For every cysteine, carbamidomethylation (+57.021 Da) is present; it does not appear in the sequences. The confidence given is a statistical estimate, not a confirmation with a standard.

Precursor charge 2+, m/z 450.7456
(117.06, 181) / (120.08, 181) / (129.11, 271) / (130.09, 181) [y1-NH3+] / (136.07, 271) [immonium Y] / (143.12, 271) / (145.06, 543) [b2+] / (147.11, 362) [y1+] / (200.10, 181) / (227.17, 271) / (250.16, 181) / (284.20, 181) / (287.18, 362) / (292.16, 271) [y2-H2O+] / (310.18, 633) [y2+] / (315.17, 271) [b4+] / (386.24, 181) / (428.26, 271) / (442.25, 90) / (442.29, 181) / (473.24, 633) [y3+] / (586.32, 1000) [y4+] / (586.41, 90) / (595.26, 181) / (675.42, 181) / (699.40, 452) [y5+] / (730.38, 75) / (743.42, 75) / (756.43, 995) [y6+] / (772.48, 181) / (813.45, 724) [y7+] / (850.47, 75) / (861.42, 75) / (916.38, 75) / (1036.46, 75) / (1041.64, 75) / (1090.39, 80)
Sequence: SGGLIYYK, 99%
Modified residues: none; Elemental formula: C43H65N9O12; Precursor error: +1.5 ppm; Share of listed intensity explained: 61%; Backbone bonds with an ion: 7 of 7; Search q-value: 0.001; Precursor neutral mass: 899.477 Da; Order not fixed by the main ion series: none

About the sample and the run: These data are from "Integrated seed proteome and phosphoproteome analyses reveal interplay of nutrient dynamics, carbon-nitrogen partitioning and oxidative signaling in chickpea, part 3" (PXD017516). Taxon: Cicer arietinum. Peptides were produced with trypsin as the protease. Spectrometer: TripleTOF 6600.